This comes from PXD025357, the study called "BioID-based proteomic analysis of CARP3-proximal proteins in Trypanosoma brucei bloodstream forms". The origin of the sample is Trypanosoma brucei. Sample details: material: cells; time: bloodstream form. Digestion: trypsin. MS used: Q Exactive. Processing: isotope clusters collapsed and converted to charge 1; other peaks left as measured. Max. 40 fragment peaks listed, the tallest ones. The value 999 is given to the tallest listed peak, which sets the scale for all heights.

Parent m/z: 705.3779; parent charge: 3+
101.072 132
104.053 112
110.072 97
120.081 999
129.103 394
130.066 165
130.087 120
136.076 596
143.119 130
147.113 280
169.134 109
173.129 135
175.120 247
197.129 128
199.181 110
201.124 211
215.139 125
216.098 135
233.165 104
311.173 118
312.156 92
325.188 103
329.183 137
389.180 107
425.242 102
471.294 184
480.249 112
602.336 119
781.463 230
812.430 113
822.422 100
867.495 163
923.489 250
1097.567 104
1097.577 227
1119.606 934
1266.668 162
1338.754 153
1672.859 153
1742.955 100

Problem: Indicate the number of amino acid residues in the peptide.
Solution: 19 residues.

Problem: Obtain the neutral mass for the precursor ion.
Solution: Computed: 2113.112 Da. Method: (m/z − 1.00728) × 3.

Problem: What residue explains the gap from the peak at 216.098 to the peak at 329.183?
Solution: The difference is 113.085, which corresponds to leucine or isoleucine (L/I), residue mass 113.084.

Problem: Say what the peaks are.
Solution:
| m/z | ion |
|---|---|
| 147.113 | y1 |
| 480.249 | y4 |
| 923.489 | y8 |
| 1119.606 | y10 |
| 1266.668 | y11 |
| 1672.859 | y15 |
| 216.098 | b2 |
| 329.183 | b3 |
| 129.103 | y1-H2O |
| 130.087 | y1-NH3 |
| 311.173 | b3-H2O |
| 312.156 | b3-NH3 |
| 425.242 | b4-NH3 |
| 101.072 | a1 |
| 169.134 | internal PV-CO |
| 173.129 | internal SL-CO |
| 197.129 | internal PV |
| 201.124 | internal SL |
| 120.081 | imm. F |

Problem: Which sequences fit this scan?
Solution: QSLLFSATFPVTVKDFADK 99%